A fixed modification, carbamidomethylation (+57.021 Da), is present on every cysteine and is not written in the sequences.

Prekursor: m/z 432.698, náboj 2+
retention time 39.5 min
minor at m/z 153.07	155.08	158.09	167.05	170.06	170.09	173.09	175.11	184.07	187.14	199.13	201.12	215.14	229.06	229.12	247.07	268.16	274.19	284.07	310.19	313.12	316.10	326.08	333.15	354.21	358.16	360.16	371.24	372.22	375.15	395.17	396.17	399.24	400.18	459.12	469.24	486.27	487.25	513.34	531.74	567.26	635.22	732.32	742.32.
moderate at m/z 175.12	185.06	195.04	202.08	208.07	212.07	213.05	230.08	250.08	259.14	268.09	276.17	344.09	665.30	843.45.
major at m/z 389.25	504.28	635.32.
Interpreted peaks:
175.12  y1
276.17  y2
389.25  y3
504.28  y4
635.32  y5
230.08  b2
158.09  y1-NH3
259.14  y2-NH3
371.24  y3-H2O
372.22  y3-NH3
486.27  y4-H2O
487.25  y4-NH3
212.07  b2-H2O
213.05  b2-NH3
344.09  b3-NH3
459.12  b4-NH3
202.08  a2
187.14  internal-LT-CO
201.12  internal-DL-CO
215.14  internal-LT
229.12  internal-DL
247.07  internal-MD
360.16  internal-MDL
Putative peptide: DNMDLTR, probability 0.99
Elemental formula: C33H57N11O14S | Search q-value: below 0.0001 | Order not fixed by the main ion series: D1-N2

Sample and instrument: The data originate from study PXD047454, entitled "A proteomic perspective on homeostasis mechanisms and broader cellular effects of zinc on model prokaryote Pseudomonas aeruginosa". Organism: Pseudomonas aeruginosa PAO1. The sample: material: cells; medium: M9 minimal medium; time: 16 h (mid-log phase). Proteins were proteolysed with trypsin. The instrument was Q Exactive.